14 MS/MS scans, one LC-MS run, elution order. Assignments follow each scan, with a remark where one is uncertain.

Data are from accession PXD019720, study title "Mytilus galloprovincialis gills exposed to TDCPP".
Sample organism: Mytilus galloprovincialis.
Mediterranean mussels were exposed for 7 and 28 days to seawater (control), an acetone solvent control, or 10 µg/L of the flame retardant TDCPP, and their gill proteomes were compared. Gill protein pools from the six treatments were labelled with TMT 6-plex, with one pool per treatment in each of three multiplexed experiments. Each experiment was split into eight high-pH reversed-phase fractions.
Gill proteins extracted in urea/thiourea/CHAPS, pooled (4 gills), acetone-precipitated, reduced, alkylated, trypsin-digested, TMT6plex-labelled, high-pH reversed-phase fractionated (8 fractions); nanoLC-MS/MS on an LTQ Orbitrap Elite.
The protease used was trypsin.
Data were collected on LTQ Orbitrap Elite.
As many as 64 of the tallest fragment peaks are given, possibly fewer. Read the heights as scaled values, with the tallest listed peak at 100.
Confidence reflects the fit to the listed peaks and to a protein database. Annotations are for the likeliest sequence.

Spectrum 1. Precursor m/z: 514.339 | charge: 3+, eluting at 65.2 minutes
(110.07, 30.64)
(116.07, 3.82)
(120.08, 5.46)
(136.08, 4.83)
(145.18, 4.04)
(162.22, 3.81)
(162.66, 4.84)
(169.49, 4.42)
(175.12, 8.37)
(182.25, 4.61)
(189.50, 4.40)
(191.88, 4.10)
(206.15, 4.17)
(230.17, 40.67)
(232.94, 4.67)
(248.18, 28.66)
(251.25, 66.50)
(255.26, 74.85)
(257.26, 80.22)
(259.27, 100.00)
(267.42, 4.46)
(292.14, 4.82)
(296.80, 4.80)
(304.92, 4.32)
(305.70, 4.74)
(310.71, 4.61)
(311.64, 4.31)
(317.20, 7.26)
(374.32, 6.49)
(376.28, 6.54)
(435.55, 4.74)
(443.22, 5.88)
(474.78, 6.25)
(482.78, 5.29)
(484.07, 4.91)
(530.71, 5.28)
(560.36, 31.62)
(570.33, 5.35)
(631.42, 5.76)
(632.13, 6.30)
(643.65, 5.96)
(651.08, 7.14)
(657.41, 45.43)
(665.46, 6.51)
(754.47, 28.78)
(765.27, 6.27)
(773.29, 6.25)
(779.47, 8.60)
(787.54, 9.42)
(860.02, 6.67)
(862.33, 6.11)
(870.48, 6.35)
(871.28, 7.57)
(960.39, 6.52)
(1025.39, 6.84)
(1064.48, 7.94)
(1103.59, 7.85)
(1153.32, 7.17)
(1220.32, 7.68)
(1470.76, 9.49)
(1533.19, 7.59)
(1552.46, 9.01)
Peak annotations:
m/z 230.17: intact tag
m/z 317.20: b(1)
m/z 376.28: y(1)
m/z 560.36: y(3)
m/z 657.41: y(4)
m/z 754.47: y(5)
m/z 787.54: b(3)
Peptide: (tmt)-SK(tmt)LPPPSK(tmt) [fair]

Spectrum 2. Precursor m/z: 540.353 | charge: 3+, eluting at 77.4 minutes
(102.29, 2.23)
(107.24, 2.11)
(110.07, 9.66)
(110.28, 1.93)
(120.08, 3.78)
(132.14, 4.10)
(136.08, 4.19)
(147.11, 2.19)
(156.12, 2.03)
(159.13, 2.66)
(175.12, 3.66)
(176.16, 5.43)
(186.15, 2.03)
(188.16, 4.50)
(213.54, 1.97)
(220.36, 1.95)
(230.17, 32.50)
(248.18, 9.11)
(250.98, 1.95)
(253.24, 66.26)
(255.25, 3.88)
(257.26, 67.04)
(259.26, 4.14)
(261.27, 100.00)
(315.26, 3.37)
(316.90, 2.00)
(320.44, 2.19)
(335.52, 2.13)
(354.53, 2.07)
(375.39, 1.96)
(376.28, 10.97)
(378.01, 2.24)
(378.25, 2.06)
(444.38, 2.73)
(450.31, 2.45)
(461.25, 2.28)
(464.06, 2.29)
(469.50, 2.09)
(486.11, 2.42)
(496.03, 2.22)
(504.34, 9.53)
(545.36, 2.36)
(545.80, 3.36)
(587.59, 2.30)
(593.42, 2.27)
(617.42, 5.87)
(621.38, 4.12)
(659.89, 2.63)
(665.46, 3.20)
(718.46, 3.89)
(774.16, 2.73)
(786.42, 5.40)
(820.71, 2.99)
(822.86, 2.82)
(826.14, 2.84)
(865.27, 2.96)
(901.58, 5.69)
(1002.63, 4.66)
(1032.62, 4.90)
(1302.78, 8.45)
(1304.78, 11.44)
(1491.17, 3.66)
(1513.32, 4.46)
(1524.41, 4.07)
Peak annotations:
m/z 230.17: intact tag
m/z 376.28: y(1)
m/z 504.34: y(2)
m/z 617.42: y(3)
m/z 718.46: y(4)
m/z 901.58: b(4)
m/z 1002.63: b(5)
m/z 1032.62: y(7)
Peptide: (tmt)-K(tmt)SLNTLQK(tmt) [good]
Monoisotopic mass: 1618.0386 Da

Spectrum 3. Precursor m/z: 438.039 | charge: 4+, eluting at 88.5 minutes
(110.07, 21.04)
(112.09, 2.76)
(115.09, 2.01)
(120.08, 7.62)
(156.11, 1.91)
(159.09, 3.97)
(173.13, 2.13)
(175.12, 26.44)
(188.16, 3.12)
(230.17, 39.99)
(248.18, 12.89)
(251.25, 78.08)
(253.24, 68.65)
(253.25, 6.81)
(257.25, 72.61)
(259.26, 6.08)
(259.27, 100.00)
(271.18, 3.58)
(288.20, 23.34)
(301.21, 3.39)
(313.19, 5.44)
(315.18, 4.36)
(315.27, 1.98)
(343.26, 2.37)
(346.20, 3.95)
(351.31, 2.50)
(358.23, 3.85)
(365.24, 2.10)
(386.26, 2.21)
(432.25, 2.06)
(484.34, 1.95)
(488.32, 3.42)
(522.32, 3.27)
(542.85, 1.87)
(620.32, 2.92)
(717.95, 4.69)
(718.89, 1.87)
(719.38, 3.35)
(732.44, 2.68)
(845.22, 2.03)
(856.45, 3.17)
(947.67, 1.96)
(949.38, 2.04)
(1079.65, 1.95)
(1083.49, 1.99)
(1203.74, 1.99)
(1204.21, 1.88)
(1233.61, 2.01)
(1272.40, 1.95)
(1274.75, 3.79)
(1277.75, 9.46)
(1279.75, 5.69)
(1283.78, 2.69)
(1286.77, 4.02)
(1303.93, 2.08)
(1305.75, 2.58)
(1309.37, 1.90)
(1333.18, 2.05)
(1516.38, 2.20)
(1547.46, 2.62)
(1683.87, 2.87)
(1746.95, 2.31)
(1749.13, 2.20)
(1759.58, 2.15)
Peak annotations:
m/z 112.09: Imm-R-NH3
m/z 120.08: Imm-F
m/z 175.12: y(1)
m/z 230.17: intact tag
m/z 271.18: y(2)-NH3
m/z 288.20: y(2)
m/z 301.21: b(1)
m/z 358.23: b(2)
m/z 488.32: b(5)++
m/z 1749.13: precursor
Peptide: (tmt)-AGFK(tmt)IK(tmt)ELR [fair]

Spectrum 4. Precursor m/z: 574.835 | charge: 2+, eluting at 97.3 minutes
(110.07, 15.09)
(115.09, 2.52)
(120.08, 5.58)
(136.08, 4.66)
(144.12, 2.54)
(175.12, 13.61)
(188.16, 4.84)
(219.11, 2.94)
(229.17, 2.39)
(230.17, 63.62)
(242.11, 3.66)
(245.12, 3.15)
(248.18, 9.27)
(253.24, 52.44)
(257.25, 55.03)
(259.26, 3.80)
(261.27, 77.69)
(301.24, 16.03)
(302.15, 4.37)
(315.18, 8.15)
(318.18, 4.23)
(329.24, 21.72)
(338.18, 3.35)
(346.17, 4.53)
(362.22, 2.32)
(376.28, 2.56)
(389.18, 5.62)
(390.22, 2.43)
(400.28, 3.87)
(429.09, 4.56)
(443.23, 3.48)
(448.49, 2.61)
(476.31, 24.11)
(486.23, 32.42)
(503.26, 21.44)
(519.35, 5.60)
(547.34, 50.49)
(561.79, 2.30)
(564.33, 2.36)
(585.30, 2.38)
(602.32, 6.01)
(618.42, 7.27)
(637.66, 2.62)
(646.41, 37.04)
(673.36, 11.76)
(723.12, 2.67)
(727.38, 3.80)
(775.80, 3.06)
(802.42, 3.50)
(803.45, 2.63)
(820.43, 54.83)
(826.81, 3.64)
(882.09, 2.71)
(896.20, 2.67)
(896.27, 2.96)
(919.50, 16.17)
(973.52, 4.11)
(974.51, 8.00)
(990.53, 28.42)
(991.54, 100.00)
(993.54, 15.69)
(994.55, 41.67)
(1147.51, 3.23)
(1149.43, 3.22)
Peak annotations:
m/z 120.08: Imm-F
m/z 175.12: y(1)
m/z 230.17: intact tag
m/z 242.11: internal PSG
m/z 245.12: y(2)-NH3
m/z 301.24: a(1)
m/z 302.15: y(3)-NH3
m/z 318.18: internal FAV
m/z 329.24: b(1)
m/z 389.18: y(4)-NH3
m/z 476.31: b(2)
m/z 486.23: y(5)-NH3
m/z 503.26: y(5)
m/z 519.35: a(3)
m/z 547.34: b(3)
m/z 585.30: y(6)-NH3
m/z 602.32: y(6)
m/z 618.42: a(4)
m/z 646.41: b(4)
m/z 673.36: y(7)
m/z 802.42: y(8)-H2O
m/z 820.43: y(8)
Peptide: (tmt)-VFAVPSGSR [good]
Monoisotopic mass: 1147.6552 Da

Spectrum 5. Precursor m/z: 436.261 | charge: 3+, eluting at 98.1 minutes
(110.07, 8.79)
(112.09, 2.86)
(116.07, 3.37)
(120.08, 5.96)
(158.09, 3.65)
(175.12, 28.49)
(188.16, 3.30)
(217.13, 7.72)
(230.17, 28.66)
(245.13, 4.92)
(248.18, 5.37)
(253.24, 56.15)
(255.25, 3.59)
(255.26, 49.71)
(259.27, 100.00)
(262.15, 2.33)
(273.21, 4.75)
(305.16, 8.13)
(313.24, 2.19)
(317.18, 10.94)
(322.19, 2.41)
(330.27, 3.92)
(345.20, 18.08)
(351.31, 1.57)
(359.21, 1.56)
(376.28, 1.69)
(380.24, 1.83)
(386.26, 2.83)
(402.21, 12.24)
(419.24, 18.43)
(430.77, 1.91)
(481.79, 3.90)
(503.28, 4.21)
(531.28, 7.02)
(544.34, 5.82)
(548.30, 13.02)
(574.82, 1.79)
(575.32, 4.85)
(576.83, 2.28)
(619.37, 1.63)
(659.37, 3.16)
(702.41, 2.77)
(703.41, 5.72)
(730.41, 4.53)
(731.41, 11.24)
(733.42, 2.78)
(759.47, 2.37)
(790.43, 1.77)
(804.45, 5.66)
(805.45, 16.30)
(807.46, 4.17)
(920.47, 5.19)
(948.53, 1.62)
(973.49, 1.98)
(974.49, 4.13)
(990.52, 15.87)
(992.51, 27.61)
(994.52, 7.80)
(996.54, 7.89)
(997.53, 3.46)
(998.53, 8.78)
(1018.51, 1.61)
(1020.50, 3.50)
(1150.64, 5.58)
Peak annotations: none
Peptide: unassigned

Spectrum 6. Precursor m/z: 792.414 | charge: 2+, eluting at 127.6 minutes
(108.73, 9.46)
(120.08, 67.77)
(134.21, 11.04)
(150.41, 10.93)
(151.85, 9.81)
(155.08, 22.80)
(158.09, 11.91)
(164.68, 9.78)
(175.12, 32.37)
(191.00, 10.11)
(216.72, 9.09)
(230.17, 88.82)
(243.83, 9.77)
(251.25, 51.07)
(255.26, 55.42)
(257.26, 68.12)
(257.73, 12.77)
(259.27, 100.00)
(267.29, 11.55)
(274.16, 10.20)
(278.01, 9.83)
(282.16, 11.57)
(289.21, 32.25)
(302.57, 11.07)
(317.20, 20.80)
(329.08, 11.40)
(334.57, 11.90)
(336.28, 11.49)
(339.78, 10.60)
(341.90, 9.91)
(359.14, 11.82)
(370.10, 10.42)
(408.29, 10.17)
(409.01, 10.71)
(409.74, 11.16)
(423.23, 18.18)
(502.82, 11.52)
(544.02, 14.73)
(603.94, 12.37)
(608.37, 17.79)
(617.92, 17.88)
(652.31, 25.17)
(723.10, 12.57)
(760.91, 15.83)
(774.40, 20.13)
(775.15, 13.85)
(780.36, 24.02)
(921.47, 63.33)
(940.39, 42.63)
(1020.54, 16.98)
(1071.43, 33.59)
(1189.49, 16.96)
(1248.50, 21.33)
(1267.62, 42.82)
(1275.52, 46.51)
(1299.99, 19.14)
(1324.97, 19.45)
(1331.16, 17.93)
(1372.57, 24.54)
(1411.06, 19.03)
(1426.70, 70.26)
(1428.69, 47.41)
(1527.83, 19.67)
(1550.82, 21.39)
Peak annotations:
m/z 120.08: Imm-F
m/z 158.09: y(1)-NH3
m/z 175.12: y(1)
m/z 230.17: intact tag
m/z 289.21: a(1)
m/z 317.20: b(1)
m/z 774.40: b(5)
m/z 921.47: b(6)
m/z 1020.54: b(7)
m/z 1267.62: y(10)
Peptide: (tmt)-SPC(cam)TVFVFNQR [fair]

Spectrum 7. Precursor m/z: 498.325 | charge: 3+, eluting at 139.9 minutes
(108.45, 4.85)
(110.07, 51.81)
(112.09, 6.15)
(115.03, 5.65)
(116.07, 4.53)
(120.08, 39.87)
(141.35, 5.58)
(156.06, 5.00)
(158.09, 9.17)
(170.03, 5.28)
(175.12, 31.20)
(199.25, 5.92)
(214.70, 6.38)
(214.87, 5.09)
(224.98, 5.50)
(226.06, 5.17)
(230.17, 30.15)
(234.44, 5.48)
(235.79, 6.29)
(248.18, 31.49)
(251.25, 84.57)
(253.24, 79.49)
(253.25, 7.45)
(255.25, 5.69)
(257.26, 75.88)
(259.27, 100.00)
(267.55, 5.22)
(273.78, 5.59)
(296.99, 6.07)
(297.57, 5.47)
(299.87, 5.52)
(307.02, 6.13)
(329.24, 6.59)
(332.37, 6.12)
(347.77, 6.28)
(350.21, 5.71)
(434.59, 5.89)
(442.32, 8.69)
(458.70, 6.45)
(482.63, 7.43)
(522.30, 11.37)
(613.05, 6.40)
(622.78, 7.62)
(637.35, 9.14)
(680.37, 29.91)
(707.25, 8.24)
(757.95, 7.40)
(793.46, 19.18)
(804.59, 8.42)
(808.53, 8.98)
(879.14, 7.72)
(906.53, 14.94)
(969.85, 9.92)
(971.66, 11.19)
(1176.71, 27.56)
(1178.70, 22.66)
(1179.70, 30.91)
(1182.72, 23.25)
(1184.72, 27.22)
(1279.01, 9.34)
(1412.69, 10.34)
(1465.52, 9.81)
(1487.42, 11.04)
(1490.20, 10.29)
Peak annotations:
m/z 112.09: Imm-R-NH3
m/z 120.08: Imm-F
m/z 158.09: y(1)-NH3
m/z 175.12: y(1)
m/z 230.17: intact tag
m/z 522.30: y(4)
m/z 680.37: y(6)
m/z 793.46: y(7)
m/z 906.53: y(8)
m/z 971.66: b(5)
Peptide: (tmt)-K(tmt)LLSAFLSR [good]
Monoisotopic mass: 1491.9543 Da

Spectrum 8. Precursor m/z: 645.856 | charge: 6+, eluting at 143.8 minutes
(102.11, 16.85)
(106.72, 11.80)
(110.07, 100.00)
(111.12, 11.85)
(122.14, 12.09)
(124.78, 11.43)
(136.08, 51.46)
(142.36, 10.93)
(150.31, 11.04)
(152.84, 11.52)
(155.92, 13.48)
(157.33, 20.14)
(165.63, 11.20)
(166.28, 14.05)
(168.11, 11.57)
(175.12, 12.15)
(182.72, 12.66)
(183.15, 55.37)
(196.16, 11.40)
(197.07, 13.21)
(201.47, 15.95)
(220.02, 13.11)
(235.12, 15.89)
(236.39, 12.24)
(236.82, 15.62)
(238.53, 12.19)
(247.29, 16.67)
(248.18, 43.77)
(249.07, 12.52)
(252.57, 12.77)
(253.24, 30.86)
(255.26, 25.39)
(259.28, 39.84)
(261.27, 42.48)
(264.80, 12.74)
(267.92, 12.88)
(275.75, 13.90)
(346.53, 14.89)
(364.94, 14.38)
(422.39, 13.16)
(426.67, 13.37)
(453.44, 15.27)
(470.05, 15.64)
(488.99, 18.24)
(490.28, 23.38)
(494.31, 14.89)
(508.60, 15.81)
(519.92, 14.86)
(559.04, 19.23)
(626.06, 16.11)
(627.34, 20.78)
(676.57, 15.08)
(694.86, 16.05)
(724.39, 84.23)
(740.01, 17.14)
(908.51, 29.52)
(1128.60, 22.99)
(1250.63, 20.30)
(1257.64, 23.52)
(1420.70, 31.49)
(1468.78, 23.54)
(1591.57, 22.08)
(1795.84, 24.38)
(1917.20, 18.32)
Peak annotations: none
Peptide: no peptide assigned

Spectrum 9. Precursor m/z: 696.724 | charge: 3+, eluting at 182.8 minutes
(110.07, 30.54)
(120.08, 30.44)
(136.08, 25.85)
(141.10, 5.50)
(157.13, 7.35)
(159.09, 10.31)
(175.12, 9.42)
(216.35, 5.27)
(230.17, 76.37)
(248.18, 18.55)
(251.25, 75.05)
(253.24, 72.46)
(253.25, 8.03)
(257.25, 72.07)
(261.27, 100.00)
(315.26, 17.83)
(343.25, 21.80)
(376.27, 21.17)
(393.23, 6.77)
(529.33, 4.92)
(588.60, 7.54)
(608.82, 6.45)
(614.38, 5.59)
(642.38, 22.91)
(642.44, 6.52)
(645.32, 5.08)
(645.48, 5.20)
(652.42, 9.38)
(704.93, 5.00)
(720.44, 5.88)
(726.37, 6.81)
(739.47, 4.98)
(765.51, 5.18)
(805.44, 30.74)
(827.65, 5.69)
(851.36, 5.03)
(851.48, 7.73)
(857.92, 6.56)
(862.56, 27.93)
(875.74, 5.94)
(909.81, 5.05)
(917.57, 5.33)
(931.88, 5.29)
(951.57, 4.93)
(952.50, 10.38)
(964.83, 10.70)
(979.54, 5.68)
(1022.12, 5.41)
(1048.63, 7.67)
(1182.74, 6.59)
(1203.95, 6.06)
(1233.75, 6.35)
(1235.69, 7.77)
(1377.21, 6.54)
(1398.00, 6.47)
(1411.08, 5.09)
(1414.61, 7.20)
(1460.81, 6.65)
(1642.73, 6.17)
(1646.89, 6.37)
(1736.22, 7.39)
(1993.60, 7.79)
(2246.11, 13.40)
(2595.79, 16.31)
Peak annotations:
m/z 120.08: Imm-F
m/z 136.08: Imm-Y
m/z 230.17: intact tag
m/z 376.27: y(1)
m/z 614.38: a(4)
m/z 642.38: b(4)
m/z 720.44: y(5)
m/z 805.44: b(5)
m/z 851.48: y(6)
m/z 952.50: b(6)
Peptide: (tmt)-AINNYFVSVMGSSIK(tmt) [good]
Monoisotopic mass: 2087.1491 Da

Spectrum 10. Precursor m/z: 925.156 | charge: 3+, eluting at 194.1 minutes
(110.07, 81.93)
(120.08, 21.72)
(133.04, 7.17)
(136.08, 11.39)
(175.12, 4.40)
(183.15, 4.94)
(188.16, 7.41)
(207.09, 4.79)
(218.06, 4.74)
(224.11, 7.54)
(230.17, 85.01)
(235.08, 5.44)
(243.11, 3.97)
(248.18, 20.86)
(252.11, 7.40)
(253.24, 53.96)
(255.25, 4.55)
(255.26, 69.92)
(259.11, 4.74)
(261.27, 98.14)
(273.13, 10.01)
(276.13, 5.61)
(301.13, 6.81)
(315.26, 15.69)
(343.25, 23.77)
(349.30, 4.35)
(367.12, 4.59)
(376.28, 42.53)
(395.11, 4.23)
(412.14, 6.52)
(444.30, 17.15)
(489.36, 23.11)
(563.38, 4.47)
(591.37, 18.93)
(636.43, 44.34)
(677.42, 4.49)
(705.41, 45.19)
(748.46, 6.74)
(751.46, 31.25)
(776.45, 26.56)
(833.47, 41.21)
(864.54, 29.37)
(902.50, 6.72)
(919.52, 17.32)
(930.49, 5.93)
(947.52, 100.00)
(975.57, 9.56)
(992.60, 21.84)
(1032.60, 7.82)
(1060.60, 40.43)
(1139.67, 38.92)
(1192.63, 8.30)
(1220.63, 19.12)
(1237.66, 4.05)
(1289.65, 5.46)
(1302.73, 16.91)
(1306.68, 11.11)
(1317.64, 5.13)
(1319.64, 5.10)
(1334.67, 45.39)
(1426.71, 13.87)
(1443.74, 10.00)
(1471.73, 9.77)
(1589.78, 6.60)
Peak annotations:
m/z 110.07: Imm-H
m/z 120.08: Imm-F
m/z 133.04: Imm-C(cam)
m/z 136.08: Imm-Y
m/z 224.11: internal NH-CO
m/z 230.17: intact tag
m/z 243.11: internal NAG
m/z 252.11: internal NH
m/z 273.13: internal HY-CO
m/z 276.13: internal FQ
m/z 301.13: internal HY
m/z 315.26: a(1)
m/z 343.25: b(1)
m/z 376.28: y(1)
m/z 412.14: internal C(cam)NH
m/z 444.30: b(2)
m/z 489.36: y(2)
m/z 563.38: a(3)
m/z 591.37: b(3)
m/z 636.43: y(3)
m/z 677.42: a(4)
m/z 705.41: b(4)
m/z 748.46: a(5)
m/z 751.46: y(4)
m/z 776.45: b(5)
m/z 833.47: b(6)
m/z 864.54: y(5)
m/z 919.52: a(7)
m/z 930.49: b(7)-NH3
m/z 947.52: b(7)
m/z 975.57: y(6)-NH3
m/z 992.60: y(6)
m/z 1032.60: a(8)
m/z 1060.60: b(8)
m/z 1139.67: y(7)
m/z 1192.63: a(9)
m/z 1220.63: b(9)
m/z 1302.73: y(8)
m/z 1306.68: a(10)
m/z 1317.64: b(10)-NH3
m/z 1334.67: b(10)
m/z 1443.74: a(11)
m/z 1471.73: b(11)
Peptide: (tmt)-LTFNAGNIC(cam)NHYFQLDFLK(tmt) [firm]
Monoisotopic mass: 2772.4463 Da

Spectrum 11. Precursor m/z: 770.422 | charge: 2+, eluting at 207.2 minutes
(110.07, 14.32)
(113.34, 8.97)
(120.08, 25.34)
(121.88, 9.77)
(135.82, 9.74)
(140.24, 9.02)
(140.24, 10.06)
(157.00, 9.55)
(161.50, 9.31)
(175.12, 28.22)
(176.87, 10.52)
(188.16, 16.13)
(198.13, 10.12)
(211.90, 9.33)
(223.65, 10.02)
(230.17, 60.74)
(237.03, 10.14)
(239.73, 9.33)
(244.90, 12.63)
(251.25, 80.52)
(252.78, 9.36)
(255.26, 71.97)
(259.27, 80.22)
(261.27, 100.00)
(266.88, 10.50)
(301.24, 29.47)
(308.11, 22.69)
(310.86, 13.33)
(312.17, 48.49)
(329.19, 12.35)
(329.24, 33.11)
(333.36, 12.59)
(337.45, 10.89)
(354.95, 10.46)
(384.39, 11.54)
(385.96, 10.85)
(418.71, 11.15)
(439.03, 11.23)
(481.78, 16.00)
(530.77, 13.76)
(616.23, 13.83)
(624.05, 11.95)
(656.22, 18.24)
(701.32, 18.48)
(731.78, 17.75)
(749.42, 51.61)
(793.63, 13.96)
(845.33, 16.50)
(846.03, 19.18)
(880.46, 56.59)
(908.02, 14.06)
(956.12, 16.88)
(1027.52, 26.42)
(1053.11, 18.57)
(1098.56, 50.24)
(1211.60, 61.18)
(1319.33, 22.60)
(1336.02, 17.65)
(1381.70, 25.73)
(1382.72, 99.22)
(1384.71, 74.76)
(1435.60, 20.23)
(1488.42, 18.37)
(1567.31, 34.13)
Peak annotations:
m/z 120.08: Imm-F
m/z 175.12: y(1)
m/z 230.17: intact tag
m/z 301.24: a(1)
m/z 312.17: y(3)-NH3
m/z 329.19: y(3)
m/z 329.24: b(1)
m/z 749.42: b(4)
m/z 880.46: b(5)
m/z 1027.52: b(6)
m/z 1098.56: b(7)
m/z 1211.60: y(10)
Peptide: (tmt)-VFC(cam)LMFALPGR [good]
Monoisotopic mass: 1538.8305 Da

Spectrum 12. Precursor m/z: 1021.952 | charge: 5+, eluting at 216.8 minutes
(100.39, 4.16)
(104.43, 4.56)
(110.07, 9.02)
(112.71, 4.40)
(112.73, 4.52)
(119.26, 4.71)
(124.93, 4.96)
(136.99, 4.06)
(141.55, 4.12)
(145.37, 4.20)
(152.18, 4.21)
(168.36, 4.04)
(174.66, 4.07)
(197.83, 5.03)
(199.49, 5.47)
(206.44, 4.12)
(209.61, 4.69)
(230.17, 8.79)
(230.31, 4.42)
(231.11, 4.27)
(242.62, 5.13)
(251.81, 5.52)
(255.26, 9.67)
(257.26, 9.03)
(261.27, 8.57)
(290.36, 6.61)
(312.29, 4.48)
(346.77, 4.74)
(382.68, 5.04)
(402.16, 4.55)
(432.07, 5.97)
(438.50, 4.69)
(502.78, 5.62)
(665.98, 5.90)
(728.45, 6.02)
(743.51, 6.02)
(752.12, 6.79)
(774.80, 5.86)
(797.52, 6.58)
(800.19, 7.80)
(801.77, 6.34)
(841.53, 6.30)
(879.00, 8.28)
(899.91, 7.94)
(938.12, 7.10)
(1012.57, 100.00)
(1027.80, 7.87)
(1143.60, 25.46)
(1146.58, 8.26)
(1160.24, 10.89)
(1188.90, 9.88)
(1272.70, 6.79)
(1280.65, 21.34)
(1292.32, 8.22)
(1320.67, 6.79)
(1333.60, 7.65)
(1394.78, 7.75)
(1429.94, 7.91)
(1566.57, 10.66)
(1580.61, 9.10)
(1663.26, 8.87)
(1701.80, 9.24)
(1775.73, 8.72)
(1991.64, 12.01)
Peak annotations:
m/z 110.07: Imm-H
m/z 230.17: intact tag
m/z 728.45: b(5)
m/z 841.53: b(6)
m/z 1012.57: y(7)
m/z 1143.60: y(8)
m/z 1280.65: y(9)
Peptide: (tmt)-VTANLIGVEDEK(tmt)EHPDLVFTQTQGSIVSFVIHMPATGFYK(tmt) [tentative]

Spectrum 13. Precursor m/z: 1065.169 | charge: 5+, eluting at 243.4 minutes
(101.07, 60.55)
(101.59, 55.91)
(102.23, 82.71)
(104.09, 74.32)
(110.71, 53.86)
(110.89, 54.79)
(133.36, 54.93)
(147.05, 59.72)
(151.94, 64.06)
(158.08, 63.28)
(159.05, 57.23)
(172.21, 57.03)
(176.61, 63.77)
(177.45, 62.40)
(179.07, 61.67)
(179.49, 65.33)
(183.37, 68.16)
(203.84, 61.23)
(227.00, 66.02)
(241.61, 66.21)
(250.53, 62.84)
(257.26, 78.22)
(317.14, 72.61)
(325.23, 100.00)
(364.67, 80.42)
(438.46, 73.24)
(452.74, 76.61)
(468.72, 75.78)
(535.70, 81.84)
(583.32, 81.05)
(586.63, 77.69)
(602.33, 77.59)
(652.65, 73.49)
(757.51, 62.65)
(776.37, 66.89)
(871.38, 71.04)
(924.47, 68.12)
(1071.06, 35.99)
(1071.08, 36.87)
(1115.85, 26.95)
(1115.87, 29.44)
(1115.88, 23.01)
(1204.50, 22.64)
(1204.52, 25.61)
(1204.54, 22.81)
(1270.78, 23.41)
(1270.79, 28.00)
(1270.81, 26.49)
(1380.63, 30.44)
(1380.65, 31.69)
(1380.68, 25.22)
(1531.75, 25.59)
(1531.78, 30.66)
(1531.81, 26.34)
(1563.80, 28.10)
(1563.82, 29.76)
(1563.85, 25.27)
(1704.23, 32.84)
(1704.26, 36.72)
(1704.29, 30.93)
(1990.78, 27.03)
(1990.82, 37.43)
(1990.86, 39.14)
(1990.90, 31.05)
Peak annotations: none
Peptide: not identified

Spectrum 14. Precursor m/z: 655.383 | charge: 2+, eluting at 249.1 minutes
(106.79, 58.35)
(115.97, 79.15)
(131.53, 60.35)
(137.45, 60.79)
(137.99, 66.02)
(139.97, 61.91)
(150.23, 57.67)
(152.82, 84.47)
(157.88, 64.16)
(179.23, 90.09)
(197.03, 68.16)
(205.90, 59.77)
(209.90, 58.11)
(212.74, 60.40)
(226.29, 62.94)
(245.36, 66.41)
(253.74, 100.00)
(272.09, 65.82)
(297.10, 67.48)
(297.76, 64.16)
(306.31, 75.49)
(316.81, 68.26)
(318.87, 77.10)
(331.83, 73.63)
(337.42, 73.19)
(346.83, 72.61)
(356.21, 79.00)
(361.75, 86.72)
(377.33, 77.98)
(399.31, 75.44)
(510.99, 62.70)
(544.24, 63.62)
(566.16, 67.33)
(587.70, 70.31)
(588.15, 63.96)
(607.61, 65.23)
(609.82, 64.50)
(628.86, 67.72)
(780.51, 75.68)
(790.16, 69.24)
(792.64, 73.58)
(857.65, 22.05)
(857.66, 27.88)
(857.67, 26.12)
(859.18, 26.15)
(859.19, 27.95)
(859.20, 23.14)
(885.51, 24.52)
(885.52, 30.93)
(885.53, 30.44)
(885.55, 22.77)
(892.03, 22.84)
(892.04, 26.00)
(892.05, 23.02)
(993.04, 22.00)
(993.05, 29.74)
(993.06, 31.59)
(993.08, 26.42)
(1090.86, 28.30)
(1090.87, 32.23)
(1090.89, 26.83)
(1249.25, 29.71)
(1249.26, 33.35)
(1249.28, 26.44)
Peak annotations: none
Peptide: unassigned